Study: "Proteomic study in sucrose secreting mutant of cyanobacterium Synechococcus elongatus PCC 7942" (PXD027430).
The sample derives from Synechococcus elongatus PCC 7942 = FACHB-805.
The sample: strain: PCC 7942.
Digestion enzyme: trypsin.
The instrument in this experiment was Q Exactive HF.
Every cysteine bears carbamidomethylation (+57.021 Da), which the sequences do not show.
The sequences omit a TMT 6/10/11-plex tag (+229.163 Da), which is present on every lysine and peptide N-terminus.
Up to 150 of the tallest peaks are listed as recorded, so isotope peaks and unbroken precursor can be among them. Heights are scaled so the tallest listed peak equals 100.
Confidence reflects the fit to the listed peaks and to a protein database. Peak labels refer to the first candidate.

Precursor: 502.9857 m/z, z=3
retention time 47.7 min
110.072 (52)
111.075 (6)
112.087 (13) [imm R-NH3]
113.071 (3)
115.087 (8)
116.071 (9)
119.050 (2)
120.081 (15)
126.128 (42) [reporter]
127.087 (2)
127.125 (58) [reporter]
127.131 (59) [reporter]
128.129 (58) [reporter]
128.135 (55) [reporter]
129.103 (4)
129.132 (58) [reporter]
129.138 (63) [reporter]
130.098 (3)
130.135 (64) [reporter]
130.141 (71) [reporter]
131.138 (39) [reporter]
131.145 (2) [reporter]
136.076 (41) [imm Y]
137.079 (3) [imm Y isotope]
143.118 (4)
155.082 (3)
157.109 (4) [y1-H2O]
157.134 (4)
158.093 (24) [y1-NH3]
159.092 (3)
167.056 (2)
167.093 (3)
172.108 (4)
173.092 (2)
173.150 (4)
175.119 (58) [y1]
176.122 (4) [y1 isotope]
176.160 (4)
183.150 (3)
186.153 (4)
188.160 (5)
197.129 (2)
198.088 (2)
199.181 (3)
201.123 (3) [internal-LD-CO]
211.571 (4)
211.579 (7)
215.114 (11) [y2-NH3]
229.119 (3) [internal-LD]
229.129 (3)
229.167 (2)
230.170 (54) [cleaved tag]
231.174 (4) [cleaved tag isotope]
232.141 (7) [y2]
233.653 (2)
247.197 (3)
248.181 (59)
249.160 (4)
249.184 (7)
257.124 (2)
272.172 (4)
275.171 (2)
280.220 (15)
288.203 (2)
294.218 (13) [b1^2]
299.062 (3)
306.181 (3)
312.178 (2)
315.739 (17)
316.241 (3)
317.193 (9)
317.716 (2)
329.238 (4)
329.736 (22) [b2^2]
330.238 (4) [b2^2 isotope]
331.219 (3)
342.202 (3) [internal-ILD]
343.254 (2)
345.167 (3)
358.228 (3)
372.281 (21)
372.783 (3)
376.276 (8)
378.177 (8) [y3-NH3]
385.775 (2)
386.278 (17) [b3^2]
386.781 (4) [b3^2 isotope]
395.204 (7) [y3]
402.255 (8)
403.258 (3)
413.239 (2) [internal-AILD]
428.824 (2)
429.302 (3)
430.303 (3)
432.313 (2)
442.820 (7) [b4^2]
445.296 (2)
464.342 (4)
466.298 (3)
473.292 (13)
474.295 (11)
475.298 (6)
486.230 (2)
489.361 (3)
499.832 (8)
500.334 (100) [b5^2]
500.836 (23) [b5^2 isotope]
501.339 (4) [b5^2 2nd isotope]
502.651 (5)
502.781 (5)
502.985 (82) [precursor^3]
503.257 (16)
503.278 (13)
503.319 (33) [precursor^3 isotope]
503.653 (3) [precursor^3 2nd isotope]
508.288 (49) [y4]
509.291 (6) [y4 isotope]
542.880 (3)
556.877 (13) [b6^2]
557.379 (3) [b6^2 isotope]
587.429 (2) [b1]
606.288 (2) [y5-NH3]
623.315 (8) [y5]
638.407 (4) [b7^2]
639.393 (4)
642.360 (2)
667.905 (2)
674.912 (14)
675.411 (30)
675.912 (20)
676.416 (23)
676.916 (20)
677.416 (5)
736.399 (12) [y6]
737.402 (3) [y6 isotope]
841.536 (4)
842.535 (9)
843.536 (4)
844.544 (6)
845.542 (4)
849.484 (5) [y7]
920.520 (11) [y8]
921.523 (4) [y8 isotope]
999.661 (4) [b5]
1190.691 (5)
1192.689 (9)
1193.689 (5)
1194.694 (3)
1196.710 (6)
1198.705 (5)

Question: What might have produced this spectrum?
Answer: KAILDIYGR
Confidence: 0.99

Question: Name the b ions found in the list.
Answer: b1, b2, b3, b4, b5, b6 and b7.

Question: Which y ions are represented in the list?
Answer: y1, y2, y3, y4, y5, y6, y7 and y8.

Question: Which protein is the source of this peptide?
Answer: ATP-dependent zinc metalloprotease FtsH (ftsH, Q31NM5), residues 347 to 355 (shared; other genes: 1).

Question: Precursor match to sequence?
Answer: The calculated m/z equals 502.9851; accordingly, the error equals +1.1 ppm.